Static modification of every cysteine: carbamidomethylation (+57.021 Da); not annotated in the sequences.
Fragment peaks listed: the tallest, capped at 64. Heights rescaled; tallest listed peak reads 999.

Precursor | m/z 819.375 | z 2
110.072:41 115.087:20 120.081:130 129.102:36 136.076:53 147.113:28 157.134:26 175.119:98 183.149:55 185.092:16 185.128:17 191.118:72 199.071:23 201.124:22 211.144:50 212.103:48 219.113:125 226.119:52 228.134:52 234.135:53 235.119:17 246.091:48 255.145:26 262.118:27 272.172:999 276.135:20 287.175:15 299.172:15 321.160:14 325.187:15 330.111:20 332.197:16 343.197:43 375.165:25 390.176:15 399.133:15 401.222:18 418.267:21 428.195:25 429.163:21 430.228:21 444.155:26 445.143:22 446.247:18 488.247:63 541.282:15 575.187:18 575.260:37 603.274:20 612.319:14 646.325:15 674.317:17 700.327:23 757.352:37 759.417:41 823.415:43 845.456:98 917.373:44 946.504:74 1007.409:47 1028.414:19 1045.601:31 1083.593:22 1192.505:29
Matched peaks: {"120.081": "imm F", "157.134": "int(AI-CO)", "175.119": "y1", "185.128": "int(AI)", "191.118": "a2", "219.113": "b2", "228.134": "int(IN)", "255.145": "y2-NH3", "262.118": "int(NF)", "272.172": "y2", "276.135": "int(FQ)", "299.172": "int(AIN)", "332.197": "b3", "390.176": "int(NFQ)", "429.163": "int(PN(deam)TD)", "488.247": "y4", "603.274": "y5", "700.327": "y6", "757.352": "y7", "917.373": "y8", "1028.414": "y9-NH3", "1192.505": "y10"}
Suggested sequence: FAINFQCGPN(deam)TDPR (very high, 99%)
Elemental formula: C71H104N20O23S
Intensity explained: 59%
Backbone bonds with an ion: 10 of 13
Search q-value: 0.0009
Precursor neutral mass: 1636.735 Da

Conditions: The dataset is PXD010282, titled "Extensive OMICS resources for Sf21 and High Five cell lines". Organisms in this study: Spodoptera frugiperda and Trichoplusia ni. Conditions of this sample: strain: Sf21; material: cells; extract: tryptic peptides, high pH reversed-phase prefractionated; method: MaxQuant Andromeda peak list, HCD FTMS. Digestion of the proteins employed trypsin. Fragments with a clear isotope pattern were recalculated as singly charged ions.